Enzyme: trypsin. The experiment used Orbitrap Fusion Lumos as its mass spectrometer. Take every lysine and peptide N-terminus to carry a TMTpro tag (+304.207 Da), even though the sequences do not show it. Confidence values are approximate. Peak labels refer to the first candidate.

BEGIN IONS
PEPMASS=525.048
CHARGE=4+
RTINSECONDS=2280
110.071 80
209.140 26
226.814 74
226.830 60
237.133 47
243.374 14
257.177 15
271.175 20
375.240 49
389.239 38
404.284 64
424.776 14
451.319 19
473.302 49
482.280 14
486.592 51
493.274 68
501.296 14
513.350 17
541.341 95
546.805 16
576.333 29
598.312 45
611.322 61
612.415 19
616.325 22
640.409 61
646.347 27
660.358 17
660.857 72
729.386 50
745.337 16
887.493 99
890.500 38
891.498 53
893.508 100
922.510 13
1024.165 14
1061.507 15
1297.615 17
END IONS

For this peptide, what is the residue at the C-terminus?
Arginine (R)

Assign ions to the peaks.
[(482.280, "y(6) 2+"), (546.805, "y(7) 2+ +E"), (611.322, "y(8) 2+ +E"), (660.857, "y(9) 2+ +V"), (729.386, "y(10) 2+ +H"), (486.592, "y(10) 3+"), (404.284, "b(1) +V"), (541.341, "b(2) +H"), (271.175, "b(2) 2+"), (640.409, "b(3) +V"), (389.239, "b(4) 2+ +H"), (513.350, "a(2)"), (612.415, "a(3)"), (209.140, "int HV-CO"), (237.133, "int HV"), (110.071, "H immonium")]

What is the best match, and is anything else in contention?
1. VHVHVEEGSPKDR - near certain